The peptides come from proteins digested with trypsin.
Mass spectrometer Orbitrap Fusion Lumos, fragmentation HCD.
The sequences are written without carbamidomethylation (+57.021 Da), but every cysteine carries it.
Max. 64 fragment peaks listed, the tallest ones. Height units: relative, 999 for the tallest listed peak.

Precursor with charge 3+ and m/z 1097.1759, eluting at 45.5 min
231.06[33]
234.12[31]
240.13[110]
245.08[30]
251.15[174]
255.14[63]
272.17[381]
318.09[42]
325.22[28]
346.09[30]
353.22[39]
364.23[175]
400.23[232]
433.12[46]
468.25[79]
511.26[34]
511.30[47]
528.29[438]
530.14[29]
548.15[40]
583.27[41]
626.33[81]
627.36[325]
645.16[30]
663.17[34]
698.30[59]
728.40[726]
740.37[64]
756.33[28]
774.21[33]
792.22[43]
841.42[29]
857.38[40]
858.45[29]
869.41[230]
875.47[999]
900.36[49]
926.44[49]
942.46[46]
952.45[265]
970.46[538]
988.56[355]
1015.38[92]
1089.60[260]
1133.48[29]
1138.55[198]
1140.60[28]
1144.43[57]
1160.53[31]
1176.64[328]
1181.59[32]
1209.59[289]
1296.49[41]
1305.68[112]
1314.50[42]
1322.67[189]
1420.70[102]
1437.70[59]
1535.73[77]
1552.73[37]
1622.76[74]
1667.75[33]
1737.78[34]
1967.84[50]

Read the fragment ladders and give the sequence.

The neutral mass is 3288.506 Da for the 3+ precursor at m/z 1097.1759.

y ions: C-terminus first, starting mass water plus a proton (19.018):
y2 272.17: +253.15 = a gap that may be P + R (this step gives no order)
y3 400.23: +128.06 = Q
y4 528.29: +128.06 = Q
y5 627.36: +99.07 = V
y6 728.40: +101.04 = T
y7 875.47: +147.07 = F
y8 988.56: +113.09 = L/I
y9 1089.60: +101.04 = T
y10 1176.64: +87.04 = S
y11 1305.68: +129.04 = E
y12 1420.70: +115.02 = D
y13 1535.73: +115.03 = D
y14 1622.76: +87.03 = S
y15 1737.78: +115.02 = D
y17 1967.84: +230.06 = a gap consistent with D + D
Remainder from the last y ion to MH+: 1321.67 = an unresolved gap

b series, N-terminal end first, starting from the mass of a proton (1.007):
b2 251.15: +250.14 = a gap that may be H + L/I (this step gives no order)
b3 364.23: +113.08 = L/I
b4 511.30: +147.07 = F
b5 626.33: +115.03 = D
b6 740.37: +114.04 = N
b7 869.41: +129.04 = E
b8 970.46: +101.05 = T
b10 1138.55: +168.09 = a gap that may be A + P (this step gives no order)
b11 1209.59: +71.04 = A
b12 1322.67: +113.08 = L/I
b13 1437.70: +115.03 = D
b14 1552.73: +115.03 = D
b15 1667.75: +115.02 = D

Reading, N- to C-terminus: <250.14>LFDNET<168.09>ALDDDSDDESTLFTVQQ<253.15> (unresolved stretches are given as masses). L stands for leucine or isoleucine, which have the same mass.

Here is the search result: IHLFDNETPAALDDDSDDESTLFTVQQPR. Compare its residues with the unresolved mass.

The gap of 250.14 is IH, calculated 250.143.
The gap of 168.09 is PA, calculated 168.090.
The gap of 253.15 is PR, calculated 253.154.
Whole peptide: calculated 3288.506 Da, measured 3288.506.

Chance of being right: 99%
Annotation: 231.06 is internal DD | 240.13 is internal PAA | 245.08 is internal DE | 251.15 is b2 | 255.14 is y2-NH3 | 272.17 is y2 | 318.09 is internal DDS | 346.09 is internal DDD | 353.22 is internal PAAL | 364.23 is b3 | 400.23 is y3 | 433.12 is internal DDDS | 468.25 is internal PAALD | 511.26 is y4-NH3 | 511.30 is b4 | 528.29 is y4 | 583.27 is internal PAALDD | 626.33 is b5 | 627.36 is y5 | 728.40 is y6 | 740.37 is b6 | 841.42 is a7 | 858.45 is y7-NH3 | 869.41 is b7 | 875.47 is y7 | 942.46 is a8 | 952.45 is b8-H2O | 970.46 is b8 | 988.56 is y8 | 1089.60 is y9 | 1138.55 is b10 | 1160.53 is y21(2+) | 1176.64 is y10 | 1181.59 is a11 | 1209.59 is b11 | 1305.68 is y11 | 1322.67 is b12 | 1420.70 is y12 | 1437.70 is b13 | 1535.73 is y13 | 1552.73 is b14 | 1622.76 is y14 | 1667.75 is b15 | 1737.78 is y15 | 1967.84 is y17